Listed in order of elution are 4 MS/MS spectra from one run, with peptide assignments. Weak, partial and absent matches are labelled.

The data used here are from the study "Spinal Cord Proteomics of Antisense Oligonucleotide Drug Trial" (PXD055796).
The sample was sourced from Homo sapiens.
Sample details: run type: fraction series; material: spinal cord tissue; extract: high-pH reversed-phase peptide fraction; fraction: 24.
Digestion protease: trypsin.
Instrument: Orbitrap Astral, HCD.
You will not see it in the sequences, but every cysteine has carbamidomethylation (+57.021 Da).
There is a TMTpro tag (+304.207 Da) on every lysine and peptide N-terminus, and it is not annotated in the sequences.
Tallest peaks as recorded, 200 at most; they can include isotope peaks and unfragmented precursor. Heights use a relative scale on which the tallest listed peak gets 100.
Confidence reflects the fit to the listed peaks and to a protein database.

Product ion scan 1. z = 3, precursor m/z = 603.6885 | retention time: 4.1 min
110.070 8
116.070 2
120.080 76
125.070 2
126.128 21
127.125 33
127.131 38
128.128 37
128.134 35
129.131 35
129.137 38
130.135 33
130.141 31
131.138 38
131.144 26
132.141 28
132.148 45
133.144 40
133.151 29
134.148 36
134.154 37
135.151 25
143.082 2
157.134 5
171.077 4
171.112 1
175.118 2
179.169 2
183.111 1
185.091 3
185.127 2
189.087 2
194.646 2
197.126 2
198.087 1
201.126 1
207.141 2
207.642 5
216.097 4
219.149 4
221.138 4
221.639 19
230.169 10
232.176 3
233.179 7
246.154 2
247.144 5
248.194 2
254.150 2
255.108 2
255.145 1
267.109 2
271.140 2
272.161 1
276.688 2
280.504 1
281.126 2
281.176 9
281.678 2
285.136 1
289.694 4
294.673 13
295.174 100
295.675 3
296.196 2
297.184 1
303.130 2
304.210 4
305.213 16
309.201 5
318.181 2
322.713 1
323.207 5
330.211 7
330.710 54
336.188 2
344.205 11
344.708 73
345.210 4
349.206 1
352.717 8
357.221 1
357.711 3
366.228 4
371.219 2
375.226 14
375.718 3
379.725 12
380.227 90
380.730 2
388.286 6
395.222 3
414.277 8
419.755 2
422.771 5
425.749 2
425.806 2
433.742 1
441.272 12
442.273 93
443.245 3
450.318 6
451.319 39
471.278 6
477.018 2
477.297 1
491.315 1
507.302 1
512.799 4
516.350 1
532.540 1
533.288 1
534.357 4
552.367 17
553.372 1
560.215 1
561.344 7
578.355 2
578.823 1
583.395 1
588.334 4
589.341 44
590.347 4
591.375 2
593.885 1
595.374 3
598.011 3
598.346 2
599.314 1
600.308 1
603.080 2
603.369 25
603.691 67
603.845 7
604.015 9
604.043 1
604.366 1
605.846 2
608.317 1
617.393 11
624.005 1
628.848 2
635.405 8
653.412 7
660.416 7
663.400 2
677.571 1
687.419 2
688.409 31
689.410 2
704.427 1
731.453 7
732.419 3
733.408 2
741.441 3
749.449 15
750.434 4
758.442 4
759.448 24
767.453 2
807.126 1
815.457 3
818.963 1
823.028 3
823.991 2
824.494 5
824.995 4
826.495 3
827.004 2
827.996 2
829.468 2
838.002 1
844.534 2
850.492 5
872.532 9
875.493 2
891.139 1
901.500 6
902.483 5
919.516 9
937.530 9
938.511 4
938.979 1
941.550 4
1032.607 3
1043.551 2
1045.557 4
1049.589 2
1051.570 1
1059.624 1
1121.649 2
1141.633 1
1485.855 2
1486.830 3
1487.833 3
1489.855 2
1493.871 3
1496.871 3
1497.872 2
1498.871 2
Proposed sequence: no peptide assigned

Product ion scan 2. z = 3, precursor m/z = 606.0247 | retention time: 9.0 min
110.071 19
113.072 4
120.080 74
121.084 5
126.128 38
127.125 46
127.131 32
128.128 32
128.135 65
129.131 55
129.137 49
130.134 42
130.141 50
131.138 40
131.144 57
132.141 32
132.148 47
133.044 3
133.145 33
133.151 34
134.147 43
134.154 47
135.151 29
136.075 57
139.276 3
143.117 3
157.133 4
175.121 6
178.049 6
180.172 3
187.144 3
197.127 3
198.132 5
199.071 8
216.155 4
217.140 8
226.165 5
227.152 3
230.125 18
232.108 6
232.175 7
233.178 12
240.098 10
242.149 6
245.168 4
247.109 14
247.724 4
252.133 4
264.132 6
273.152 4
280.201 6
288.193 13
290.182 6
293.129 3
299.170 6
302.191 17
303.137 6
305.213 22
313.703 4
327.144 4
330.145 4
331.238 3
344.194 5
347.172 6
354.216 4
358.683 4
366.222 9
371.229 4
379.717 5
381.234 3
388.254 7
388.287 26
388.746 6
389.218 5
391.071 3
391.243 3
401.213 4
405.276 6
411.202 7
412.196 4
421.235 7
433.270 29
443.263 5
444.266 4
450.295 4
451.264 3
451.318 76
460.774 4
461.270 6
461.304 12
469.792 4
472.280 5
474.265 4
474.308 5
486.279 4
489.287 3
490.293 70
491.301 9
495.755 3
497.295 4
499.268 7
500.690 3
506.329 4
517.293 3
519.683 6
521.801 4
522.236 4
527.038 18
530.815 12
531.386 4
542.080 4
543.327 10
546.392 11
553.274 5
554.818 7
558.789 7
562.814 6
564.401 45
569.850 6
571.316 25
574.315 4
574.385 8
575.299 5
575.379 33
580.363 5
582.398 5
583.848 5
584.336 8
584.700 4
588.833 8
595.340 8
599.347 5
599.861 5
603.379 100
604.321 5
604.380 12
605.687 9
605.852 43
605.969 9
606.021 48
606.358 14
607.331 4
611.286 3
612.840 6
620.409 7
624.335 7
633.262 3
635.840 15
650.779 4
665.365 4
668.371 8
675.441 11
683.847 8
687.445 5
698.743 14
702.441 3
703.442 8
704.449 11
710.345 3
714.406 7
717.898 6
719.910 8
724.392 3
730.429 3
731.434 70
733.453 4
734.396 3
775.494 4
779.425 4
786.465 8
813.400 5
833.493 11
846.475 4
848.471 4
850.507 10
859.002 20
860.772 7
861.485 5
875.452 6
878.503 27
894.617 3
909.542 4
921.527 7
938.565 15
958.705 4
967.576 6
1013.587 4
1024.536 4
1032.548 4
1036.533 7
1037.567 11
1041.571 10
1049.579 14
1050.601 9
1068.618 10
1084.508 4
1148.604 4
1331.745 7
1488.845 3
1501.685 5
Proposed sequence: QGIQFYT[-18.0106]QLK [good]
Ion assignments: 603.379 b3, 451.318 y1, 120.080 immonium F, 731.434 b4, 490.293 b2, 128.135 reporter, 131.144 reporter, 136.075 immonium Y, 129.131 reporter, 130.141 reporter, 129.137 reporter, 606.021 precursor^3+, 134.154 reporter, 132.148 reporter, 127.125 reporter, 564.401 y2, 134.147 reporter, 130.134 reporter, 131.138 reporter, 126.128 reporter, 133.151 reporter, 575.379 a3, 133.145 reporter, 127.131 reporter, 132.141 reporter, 128.128 reporter, 433.270 b1, 135.151 reporter, 878.503 b5, 305.213 whole tag, 938.565 y5, 606.358 precursor^3+ isotope, 247.109 YT[-18.0106] internal, 604.380 b3 isotope, 546.392 y2-H2O, 675.441 y3-NH3, 850.507 a5, 543.327 y6^2+, 1041.571 b6, 1068.618 y6-NH3, 491.301 b2 isotope, 703.442 a4, 388.254 y4^2+, 921.527 y5-NH3, 714.406 b4-NH3, 405.276 a1, 461.270 y5-NH3^2+, 242.149 IQ internal, 299.170 GIQ internal, 472.280 b2-H2O, 389.218 IQF internal, 861.485 b5-NH3, 121.084 immonium F isotope, 226.165 y1^2+, 469.792 y5^2+, 1024.536 b6-NH3, 775.494 y4, 522.236 QFYT[-18.0106] internal, 460.774 y5-H2O^2+

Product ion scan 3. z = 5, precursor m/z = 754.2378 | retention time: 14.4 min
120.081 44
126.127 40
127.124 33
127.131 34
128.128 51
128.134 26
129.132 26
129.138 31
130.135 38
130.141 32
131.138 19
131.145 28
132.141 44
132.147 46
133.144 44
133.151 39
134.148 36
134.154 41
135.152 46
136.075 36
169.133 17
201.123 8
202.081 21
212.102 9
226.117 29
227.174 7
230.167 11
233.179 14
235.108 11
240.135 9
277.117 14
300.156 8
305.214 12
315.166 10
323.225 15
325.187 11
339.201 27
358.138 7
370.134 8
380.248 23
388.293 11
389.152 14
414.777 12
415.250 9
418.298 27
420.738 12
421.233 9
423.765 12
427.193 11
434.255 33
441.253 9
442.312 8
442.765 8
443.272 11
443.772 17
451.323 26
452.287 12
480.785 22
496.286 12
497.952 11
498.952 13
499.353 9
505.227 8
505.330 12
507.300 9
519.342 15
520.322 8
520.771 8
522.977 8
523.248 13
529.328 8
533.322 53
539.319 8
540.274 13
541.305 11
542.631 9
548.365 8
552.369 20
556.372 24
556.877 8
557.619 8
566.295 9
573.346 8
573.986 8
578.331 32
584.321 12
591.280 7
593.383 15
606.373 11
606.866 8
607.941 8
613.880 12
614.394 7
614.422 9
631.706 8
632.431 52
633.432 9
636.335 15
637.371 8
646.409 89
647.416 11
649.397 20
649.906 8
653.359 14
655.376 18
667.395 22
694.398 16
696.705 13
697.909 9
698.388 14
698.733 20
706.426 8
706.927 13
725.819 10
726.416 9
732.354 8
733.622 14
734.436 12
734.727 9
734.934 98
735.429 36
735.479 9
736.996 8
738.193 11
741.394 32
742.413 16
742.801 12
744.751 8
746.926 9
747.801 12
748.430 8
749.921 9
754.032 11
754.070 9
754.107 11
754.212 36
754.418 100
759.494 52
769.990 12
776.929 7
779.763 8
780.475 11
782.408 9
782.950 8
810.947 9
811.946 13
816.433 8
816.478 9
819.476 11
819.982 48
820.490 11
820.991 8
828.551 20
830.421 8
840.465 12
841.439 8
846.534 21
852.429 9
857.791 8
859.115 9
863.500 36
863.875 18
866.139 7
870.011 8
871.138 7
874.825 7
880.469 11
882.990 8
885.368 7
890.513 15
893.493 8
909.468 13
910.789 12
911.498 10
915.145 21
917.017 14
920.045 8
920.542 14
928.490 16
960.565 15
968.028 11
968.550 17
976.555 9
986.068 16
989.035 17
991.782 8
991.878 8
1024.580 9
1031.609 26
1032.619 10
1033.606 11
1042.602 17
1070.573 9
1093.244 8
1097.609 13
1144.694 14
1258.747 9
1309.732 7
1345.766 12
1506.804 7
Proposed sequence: EVILSGGAINSPQLLMLSGIGNADDLKK as its M+1 isotope [firm]
Ion assignments: 734.934 y8^2+, 646.409 b3, 533.322 b2, 759.494 b4, 128.128 reporter, 819.982 y10^2+, 132.147 reporter, 135.152 reporter, 133.144 reporter, 132.141 reporter, 134.154 reporter, 126.127 reporter, 133.151 reporter, 130.135 reporter, 863.500 y11^2+, 134.148 reporter, 127.131 reporter, 434.255 b1, 127.124 reporter, 130.141 reporter, 129.138 reporter, 131.145 reporter, 339.201 PQL internal, 451.323 y1, 128.134 reporter, 1031.609 b8, 129.132 reporter, 556.372 y4^2+, 202.081 SGG internal, 846.534 b5, 649.397 y6^2+, 131.138 reporter, 960.565 b7, 920.542 y12^2+ isotope, 1144.694 b9, 706.927 y7^2+ isotope, 613.880 y5^2+, 452.287 PQLL internal, 1345.766 b11, 505.330 a2, 305.214 whole tag, 1033.606 y14-NH3^2+, 820.490 y10^2+ isotope, 427.193 NSPQ internal, 647.416 b3 isotope, 1032.619 b8 isotope, 315.166 INS internal, 1258.747 b10, 697.909 y7-NH3^2+, 976.555 y13-H2O^2+, 726.416 y8-NH3^2+, 442.312 y2^2+, 556.877 y4^2+ isotope, 706.426 y7^2+, 920.045 y12^2+, 782.950 y9-NH3^2+, 820.991 y10^2+ 2nd isotope, 874.825 y19^3+, 358.138 GNAD internal

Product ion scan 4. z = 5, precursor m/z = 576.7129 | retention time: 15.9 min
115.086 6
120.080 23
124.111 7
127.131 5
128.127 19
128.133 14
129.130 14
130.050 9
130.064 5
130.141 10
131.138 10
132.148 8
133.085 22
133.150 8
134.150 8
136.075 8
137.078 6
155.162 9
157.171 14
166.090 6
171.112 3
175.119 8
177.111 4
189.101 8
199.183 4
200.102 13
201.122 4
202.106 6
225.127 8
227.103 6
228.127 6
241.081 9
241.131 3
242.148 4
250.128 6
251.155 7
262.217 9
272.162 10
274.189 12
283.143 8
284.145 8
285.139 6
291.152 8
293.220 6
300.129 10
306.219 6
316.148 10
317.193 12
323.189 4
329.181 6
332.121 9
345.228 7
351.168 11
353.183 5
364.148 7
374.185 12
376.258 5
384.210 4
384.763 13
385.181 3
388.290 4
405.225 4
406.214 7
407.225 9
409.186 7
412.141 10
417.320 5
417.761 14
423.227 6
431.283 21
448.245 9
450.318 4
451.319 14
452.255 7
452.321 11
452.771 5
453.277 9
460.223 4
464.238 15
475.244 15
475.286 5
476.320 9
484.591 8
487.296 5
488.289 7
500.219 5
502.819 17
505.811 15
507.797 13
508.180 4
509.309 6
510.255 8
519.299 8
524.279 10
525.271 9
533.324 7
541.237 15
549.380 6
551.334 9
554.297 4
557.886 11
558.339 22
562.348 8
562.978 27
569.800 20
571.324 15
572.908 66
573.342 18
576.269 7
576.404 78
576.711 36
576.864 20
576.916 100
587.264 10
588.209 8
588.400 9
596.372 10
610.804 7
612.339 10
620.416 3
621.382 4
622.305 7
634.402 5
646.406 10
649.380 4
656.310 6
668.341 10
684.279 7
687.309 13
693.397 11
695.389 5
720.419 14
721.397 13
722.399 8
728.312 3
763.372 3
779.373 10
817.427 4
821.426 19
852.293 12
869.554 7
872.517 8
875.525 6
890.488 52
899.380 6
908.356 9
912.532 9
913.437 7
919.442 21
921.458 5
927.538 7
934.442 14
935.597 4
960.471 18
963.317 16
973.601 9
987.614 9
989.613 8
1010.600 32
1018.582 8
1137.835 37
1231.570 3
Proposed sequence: AVSSAIAQLLGEVAQGNENYAGIAAR as its M+2 isotope [speculative]
Ion assignments: 572.908 precursor-NH3^5+, 558.339 y6, 128.127 reporter, 129.130 reporter, 720.419 b5, 128.133 reporter, 721.397 y7, 317.193 y3, 130.141 reporter, 131.138 reporter, 562.348 b3, 136.075 immonium Y, 133.150 reporter, 175.119 y1, 134.150 reporter, 722.399 y7 isotope, 132.148 reporter, 127.131 reporter, 487.296 y5, 376.258 b1, 649.380 b4